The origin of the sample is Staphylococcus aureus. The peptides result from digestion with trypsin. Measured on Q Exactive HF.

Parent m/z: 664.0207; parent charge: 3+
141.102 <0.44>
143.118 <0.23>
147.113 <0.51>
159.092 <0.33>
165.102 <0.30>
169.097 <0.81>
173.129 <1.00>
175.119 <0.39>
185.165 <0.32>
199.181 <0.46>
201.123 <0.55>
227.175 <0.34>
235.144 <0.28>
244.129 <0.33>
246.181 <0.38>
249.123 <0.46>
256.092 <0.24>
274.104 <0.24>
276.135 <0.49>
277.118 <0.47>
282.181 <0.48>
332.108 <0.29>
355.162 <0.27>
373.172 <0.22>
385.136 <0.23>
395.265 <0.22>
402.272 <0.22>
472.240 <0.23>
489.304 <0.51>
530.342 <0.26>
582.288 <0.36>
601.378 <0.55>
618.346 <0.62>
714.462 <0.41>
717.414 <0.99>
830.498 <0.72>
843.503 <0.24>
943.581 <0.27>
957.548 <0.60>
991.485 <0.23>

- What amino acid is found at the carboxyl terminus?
  The residue is lysine (K).

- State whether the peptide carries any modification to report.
  No, there is none to report.

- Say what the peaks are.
  m/z 147.113: y1
m/z 173.129: y3++
m/z 244.129: int SGV
m/z 246.181: y2
m/z 249.123: a2
m/z 256.092: int DGT-H2O
m/z 274.104: int DGT
m/z 277.118: b2
m/z 282.181: int PAL
m/z 373.172: int VESG
m/z 395.265: int PALL
m/z 402.272: y4
m/z 489.304: y5
m/z 618.346: y6
m/z 717.414: y7
m/z 830.498: y8
m/z 943.581: y9

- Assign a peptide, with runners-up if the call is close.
  * FEDGTEVTPALLVESGVVK	almost certain

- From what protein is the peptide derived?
  Large ribosomal subunit protein uL15 (rplO, P0A0F5), residues 85 to 103.

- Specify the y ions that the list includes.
  y1, y2, y3, y4, y5, y6, y7, y8 and y9.

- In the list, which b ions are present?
  b2.